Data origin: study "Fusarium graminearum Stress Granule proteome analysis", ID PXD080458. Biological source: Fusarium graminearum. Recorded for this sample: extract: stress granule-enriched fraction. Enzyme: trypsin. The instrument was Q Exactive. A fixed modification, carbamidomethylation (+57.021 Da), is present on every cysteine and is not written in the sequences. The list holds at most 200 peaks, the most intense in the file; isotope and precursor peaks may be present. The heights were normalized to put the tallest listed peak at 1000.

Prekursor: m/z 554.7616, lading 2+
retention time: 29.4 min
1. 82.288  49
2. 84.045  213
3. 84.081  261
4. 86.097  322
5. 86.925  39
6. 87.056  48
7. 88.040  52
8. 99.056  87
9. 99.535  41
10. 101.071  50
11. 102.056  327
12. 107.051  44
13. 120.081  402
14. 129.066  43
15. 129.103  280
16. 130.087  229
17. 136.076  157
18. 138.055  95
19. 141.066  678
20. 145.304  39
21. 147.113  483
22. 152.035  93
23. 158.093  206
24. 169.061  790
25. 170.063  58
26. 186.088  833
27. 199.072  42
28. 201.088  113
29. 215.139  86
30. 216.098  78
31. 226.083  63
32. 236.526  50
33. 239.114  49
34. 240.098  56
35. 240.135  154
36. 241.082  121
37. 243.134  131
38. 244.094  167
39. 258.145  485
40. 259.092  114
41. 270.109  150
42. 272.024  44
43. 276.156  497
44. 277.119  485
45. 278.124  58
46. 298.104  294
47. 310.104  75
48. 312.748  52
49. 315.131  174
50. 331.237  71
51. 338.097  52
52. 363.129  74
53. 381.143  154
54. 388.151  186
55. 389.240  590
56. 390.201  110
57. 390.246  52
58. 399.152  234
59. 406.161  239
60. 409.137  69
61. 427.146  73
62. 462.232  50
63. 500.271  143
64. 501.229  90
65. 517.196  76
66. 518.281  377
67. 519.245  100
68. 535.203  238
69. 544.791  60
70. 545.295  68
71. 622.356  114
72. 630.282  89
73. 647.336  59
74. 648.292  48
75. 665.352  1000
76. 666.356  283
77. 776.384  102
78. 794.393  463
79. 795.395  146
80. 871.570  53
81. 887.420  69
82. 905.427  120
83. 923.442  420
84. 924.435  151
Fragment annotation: 84.045 (imm. E-18), 84.081 (imm. K-17), 86.097 (imm. L/I), 87.056 (imm. N), 102.056 (imm. E), 120.081 (imm. F), 129.103 (y1-18), 130.087 (y1-17), 147.113 (y1), 158.093 (a2), 169.061 (b2-17), 170.063 (b2-17 iso1), 186.088 (b2), 215.139 (internal EI-28), 216.098 (internal NE-28), 226.083 (internal NE-18), 241.082 (internal EE-18), 243.134 (internal EI), 244.094 (internal NE), 258.145 (y2-18), 259.092 (internal EE), 276.156 (y2), 277.119 (internal EF), 278.124 (internal EF iso1), 298.104 (b3-17), 315.131 (b3), 388.151 (internal EEF-18), 389.240 (y3), 390.201 (internal FEI), 390.246 (y3 iso1), 406.161 (internal EEF), 427.146 (b4-17), 500.271 (y4-18), 518.281 (y4), 519.245 (y8^2), 535.203 (internal EEFE), 647.336 (y5-18), 665.352 (y5), 666.356 (y5 iso1), 776.384 (y6-18), 794.393 (y6), 795.395 (y6 iso1), 905.427 (y7-18), 923.442 (y7)
Top hit: ANEEFEIEK
Match confidence: 99%
Modifications: none
Chemical formula: C48H73N11O19
Calculated mass: 1107.5084 Da
Precursor error: +0.2 ppm
Intensity explained: 76%
Bonds covered: 8 of 8
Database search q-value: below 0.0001
Taxon: Gibberella zeae
Residues the ladder does not order: none